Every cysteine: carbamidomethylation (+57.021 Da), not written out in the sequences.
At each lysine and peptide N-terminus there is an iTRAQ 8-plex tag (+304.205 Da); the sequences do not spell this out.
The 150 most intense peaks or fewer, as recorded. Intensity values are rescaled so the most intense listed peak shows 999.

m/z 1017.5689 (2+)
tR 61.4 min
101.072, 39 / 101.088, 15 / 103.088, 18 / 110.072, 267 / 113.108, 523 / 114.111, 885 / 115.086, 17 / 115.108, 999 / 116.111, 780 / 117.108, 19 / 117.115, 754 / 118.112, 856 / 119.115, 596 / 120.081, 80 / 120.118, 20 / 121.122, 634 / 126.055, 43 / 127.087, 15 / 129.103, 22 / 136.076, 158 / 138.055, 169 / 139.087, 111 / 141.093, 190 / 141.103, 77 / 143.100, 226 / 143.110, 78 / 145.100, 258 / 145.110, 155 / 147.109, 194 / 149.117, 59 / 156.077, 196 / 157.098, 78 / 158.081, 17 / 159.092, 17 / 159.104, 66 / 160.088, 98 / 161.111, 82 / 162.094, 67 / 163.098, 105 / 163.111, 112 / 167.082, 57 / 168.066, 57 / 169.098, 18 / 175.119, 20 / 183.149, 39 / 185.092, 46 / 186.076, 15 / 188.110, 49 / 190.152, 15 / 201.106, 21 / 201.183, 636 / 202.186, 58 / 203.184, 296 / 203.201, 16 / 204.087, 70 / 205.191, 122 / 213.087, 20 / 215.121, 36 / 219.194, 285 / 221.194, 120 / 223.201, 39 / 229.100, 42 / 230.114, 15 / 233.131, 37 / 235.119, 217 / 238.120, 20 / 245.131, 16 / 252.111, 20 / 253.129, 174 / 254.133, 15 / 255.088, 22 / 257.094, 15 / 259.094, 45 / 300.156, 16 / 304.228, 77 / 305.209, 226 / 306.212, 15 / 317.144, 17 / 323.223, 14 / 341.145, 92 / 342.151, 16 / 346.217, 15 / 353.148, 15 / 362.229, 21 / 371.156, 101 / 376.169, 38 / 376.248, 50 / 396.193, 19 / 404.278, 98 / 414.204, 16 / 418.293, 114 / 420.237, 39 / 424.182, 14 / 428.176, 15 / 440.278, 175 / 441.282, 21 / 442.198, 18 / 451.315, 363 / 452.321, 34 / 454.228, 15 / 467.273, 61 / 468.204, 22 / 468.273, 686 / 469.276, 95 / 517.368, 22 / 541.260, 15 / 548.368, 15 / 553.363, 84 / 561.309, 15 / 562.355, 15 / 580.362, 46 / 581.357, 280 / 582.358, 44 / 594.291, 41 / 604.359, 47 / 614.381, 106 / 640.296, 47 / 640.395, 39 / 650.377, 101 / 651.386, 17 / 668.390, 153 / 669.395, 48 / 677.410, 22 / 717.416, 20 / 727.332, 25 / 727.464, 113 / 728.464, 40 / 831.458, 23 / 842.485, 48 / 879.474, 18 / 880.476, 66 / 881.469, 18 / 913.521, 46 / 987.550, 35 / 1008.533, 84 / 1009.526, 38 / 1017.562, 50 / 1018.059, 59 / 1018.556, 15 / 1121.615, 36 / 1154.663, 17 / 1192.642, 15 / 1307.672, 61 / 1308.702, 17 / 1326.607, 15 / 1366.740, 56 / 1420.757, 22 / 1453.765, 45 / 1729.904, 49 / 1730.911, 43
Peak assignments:
451.315 y1
614.381 y2
727.464 y3
842.485 y4
913.521 y5
1154.663 y7
1366.740 y9
1453.765 y10
468.273 b1
581.357 b2
668.390 b3
880.476 b5
1008.533 b6
1121.615 b7
1192.642 b8
1307.672 b9
1420.757 b10
650.377 b3-H2O
440.278 a1
553.363 a2
640.395 a3
1017.562 prec++
300.156 int LAD
341.145 int PDQ
428.176 int SPDQ
454.228 int PDQL
101.072 imm. Q
136.076 imm. Y
305.209 tag ion
113.108 tag reporter
114.111 tag reporter
115.108 tag reporter
116.111 tag reporter
117.108 tag reporter
117.115 tag reporter
118.112 tag reporter
119.115 tag reporter
120.118 tag reporter
121.122 tag reporter
306.212 tag ion iso1
342.151 int PDQ iso1
441.282 a1 iso1
452.321 y1 iso1
469.276 b1 iso1
582.358 b2 iso1
651.386 b3-H2O iso1
669.395 b3 iso1
728.464 y3 iso1
1018.059 prec++ iso1
1018.556 prec++ iso2
Best hit: YISPDQLADLYK
Estimated probability: 99%
Modified residues: only the fixed ones
Mass error: -3.1 ppm
Share of listed intensity explained: 59%
Species: Homo sapiens

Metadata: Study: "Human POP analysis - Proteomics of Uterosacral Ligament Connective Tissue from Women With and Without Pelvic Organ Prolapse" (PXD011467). Sample source (organism): Homo sapiens. Experimental condition: material: uterosacral ligament connective tissue. Cleaved with trypsin. MS instrument: Q Exactive.